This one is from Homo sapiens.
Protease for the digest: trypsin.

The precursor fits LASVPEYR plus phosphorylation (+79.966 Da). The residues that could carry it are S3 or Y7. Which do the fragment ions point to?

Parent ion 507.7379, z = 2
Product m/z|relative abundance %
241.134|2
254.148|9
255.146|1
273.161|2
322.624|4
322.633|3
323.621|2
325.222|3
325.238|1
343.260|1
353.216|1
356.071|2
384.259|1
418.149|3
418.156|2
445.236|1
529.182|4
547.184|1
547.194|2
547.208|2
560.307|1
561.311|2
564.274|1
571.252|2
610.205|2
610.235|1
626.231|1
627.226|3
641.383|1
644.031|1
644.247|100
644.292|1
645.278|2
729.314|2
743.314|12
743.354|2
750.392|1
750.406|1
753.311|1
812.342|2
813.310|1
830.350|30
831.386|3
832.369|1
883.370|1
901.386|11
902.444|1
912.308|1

The ion evidence from y4^2 at 322.624, y4 at 644.247 and y5 at 743.314 matches a modified Y7 and not a modification on S3. The modification is on Y7: LASVPEY[Phospho]R.

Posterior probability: 99%
Peak annotations: b3-H2O 254.148, y4^2 322.624, b4-H2O 353.216, y2 418.149, y3-H2O 529.182, y3 547.194, y4-H2O 626.231, y4-NH3 627.226, y4 644.247, y5 743.314, y6-H2O 812.342, y6-NH3 813.310, y6 830.350, y7-H2O 883.370, y7 901.386